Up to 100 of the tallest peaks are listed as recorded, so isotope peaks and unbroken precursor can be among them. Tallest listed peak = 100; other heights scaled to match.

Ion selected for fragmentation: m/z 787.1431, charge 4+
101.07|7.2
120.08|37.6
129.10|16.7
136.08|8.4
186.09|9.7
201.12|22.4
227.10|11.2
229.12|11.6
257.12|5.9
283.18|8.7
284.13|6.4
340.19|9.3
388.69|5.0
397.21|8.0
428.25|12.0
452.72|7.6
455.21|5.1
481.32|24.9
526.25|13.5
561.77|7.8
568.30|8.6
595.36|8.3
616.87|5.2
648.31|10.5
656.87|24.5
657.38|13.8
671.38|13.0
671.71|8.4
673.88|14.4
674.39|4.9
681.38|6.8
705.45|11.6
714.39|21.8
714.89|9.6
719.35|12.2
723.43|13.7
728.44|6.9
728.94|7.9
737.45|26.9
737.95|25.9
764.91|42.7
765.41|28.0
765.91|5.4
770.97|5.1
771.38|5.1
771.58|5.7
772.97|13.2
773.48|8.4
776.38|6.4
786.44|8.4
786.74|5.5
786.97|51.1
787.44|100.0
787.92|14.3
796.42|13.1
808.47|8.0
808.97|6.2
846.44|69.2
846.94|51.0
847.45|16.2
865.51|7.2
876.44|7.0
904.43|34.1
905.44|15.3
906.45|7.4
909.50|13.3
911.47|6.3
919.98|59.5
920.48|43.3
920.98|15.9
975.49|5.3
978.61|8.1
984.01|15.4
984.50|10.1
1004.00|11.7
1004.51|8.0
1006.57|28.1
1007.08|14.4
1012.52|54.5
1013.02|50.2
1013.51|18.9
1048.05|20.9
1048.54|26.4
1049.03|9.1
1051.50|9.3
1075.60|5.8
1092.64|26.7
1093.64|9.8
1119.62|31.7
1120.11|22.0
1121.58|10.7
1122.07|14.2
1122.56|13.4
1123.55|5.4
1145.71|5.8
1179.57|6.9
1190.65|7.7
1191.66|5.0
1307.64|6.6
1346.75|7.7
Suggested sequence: GRFTGEAGQFAGQFYTDANEGIIAELRAR (near certain)
Modifications: none
Molecular formula: C138H209N41O44
Share of listed intensity explained: 50%
Backbone bonds with an ion: 13 of 28
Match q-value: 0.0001
Measured neutral mass: 3144.543 Da
Order taken from the database: G1-G5, A18-R29
Fragment assignments: 101.07 Q immonium, 120.08 F immonium, 136.08 Y immonium, 186.09 int(GQ), 257.12 int(AGQ), 388.69 b(8)²⁺, 452.72 b(9)²⁺, 526.25 b(10)²⁺, 561.77 b(11)²⁺, 648.31 b(6), 656.87 y(12)²⁺, 657.38 y(12)²⁺ 13C, 714.39 y(13)²⁺, 714.89 y(13)²⁺ 13C, 719.35 b(7), 764.91 y(14)²⁺, 765.41 y(14)²⁺ 13C, 765.91 y(14)²⁺ 13C2, 776.38 b(8), 846.44 y(15)²⁺, 846.94 y(15)²⁺ 13C, 847.45 y(15)²⁺ 13C2, 876.44 y(24)³⁺, 904.43 b(9), 905.44 b(9) 13C, 906.45 b(9) 13C2, 911.47 y(16)-NH3²⁺, 919.98 y(16)²⁺, 920.48 y(16)²⁺ 13C, 920.98 y(16)²⁺ 13C2, 975.49 y(17)-NH3²⁺, 984.01 y(17)²⁺, 984.50 y(17)²⁺ 13C, 1004.00 y(18)-NH3²⁺, 1004.51 y(18)-NH3²⁺ 13C, 1012.52 y(18)²⁺, 1013.02 y(18)²⁺ 13C, 1013.51 y(18)²⁺ 13C2, 1048.05 y(19)²⁺, 1051.50 b(10), 1121.58 y(20)²⁺, 1179.57 b(12)

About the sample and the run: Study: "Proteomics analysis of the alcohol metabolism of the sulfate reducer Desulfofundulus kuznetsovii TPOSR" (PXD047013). organism=Desulfofundulus sp. TPOSR. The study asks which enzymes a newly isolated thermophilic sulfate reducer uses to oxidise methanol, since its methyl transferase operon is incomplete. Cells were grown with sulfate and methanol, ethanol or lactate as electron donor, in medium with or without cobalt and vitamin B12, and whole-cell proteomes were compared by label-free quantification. Sample details: strain: TPOSR (DSM 110707); genome: GCF_011393055.1; material: cells; treatment: lactate (20 mM) as electron donor; time: mid-exponential phase. Protease for the digest: trypsin. The peptide ions were fragmented by HCD; the mass spectrometer was Orbitrap Exploris 480.